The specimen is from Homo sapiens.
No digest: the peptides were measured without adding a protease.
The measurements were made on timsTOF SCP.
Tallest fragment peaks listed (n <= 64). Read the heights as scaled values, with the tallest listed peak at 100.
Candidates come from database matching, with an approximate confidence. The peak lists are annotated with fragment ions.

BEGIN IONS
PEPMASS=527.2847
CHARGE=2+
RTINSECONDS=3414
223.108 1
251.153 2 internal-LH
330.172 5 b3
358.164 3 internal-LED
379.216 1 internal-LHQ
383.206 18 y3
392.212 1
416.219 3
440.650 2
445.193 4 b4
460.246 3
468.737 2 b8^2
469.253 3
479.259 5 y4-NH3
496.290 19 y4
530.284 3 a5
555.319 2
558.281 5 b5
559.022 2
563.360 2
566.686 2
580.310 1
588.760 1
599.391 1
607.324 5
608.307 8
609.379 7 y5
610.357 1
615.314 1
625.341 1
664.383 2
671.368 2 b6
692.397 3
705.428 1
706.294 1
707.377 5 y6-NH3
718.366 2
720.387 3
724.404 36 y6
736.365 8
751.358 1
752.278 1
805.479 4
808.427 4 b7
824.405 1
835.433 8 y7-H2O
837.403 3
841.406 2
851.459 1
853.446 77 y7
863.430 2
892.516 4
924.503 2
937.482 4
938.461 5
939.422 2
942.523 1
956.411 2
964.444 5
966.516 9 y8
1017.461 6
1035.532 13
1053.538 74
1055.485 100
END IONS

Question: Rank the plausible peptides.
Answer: SLEDILHQV (firm)